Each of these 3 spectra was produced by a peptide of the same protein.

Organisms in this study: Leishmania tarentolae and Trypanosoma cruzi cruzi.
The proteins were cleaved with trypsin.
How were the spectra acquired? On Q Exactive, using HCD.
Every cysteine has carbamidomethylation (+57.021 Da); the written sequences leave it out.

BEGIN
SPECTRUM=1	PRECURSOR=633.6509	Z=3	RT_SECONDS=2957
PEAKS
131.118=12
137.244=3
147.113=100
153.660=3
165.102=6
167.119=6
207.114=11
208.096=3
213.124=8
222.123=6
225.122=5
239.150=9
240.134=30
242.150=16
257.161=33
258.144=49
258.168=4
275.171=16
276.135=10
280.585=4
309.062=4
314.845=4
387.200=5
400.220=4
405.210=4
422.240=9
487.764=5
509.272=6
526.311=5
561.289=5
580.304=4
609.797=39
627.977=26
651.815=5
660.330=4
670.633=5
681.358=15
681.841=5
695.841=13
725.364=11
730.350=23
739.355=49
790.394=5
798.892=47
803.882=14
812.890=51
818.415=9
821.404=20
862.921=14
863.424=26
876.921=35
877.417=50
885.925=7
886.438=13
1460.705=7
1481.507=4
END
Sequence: LQQRYEREDTASFQK (prob. 99%)
Fragment annotation: [(147.113, "y1"), (225.122, "b2-NH3"), (242.150, "b2"), (257.161, "y2-H2O"), (258.144, "y2-NH3"), (275.171, "y2"), (276.135, "internal-FQ"), (405.210, "y3-NH3"), (422.240, "y3"), (487.764, "b7(2+)"), (509.272, "y4"), (526.311, "b4"), (580.304, "y5"), (609.797, "b9(2+)"), (627.977, "parent-NH3(3+)"), (681.358, "y6"), (695.841, "b11(2+)"), (730.350, "b12-H2O(2+)"), (739.355, "b12(2+)"), (803.882, "b13-H2O(2+)"), (812.890, "b13(2+)"), (818.415, "b6"), (876.921, "b14(2+)"), (877.417, "b14(2+)+i")]

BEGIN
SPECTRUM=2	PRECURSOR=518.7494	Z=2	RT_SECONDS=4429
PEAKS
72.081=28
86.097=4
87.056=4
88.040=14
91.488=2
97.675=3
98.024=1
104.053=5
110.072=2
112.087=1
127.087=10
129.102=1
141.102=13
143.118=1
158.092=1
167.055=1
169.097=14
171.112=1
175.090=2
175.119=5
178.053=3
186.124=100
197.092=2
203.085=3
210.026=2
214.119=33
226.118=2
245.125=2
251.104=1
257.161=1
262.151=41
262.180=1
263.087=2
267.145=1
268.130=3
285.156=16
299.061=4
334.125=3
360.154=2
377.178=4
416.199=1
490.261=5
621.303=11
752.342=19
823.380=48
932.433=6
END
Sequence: NVAMMIDSR (prob. 99%)
Fragment annotation: [(72.081, "Imm-V"), (86.097, "Imm-L/I"), (87.056, "a1"), (88.040, "Imm-D"), (104.053, "Imm-M"), (112.087, "Imm-R-NH3"), (143.118, "internal-VA-CO"), (158.092, "y1-NH3"), (171.112, "internal-VA"), (175.090, "internal-AM-CO"), (175.119, "y1"), (186.124, "a2"), (197.092, "b2-NH3"), (203.085, "internal-AM"), (214.119, "b2"), (245.125, "y2-NH3"), (257.161, "a3"), (262.151, "y2"), (263.087, "internal-MM"), (267.145, "b3-H2O"), (268.130, "b3-NH3"), (285.156, "b3"), (334.125, "internal-AMM"), (360.154, "y3-NH3"), (377.178, "y3"), (416.199, "b4"), (490.261, "y4"), (621.303, "y5"), (752.342, "y6"), (823.380, "y7")]

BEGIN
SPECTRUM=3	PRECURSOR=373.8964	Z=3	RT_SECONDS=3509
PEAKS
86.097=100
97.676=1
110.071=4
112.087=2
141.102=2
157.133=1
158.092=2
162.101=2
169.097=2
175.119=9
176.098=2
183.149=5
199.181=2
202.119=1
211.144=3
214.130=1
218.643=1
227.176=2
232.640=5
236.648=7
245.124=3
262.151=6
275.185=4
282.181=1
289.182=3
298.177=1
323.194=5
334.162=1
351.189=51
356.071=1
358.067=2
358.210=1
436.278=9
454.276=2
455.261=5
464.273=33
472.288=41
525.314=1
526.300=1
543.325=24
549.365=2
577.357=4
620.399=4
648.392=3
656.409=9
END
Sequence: RGHLLAPLSR (prob. 99%)
Fragment annotation: [(86.097, "Imm-L/I"), (110.071, "Imm-H"), (112.087, "Imm-R-NH3"), (141.102, "internal-AP-CO"), (158.092, "y1-NH3"), (169.097, "internal-AP"), (175.119, "y1"), (176.098, "b3(2+)"), (183.149, "internal-PL-CO"), (199.181, "internal-LL-CO"), (211.144, "internal-PL"), (214.130, "b2"), (227.176, "internal-LL"), (232.640, "b4(2+)"), (236.648, "y4(2+)"), (245.124, "y2-NH3"), (262.151, "y2"), (282.181, "internal-LAP"), (289.182, "b5(2+)"), (298.177, "internal-PLS"), (323.194, "a3"), (334.162, "b3-NH3"), (351.189, "b3"), (358.210, "y3-NH3"), (436.278, "a4"), (454.276, "y4-H2O"), (455.261, "y4-NH3"), (464.273, "b4"), (472.288, "y4"), (525.314, "y5-H2O"), (526.300, "y5-NH3"), (543.325, "y5"), (549.365, "a5"), (577.357, "b5"), (620.399, "a6"), (648.392, "b6"), (656.409, "y6")]

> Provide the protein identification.
Mitochondrial RNA binding complex 1 subunit (LtaPh_3327400, A0A640KWS6, Leishmania tarentolae).

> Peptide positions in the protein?
RGHLLAPLSR (580-589), NVAMMIDSR (590-598), LQQRYEREDTASFQK (605-619).

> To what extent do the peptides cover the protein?
Covered: 34 of 845 residues = 4%.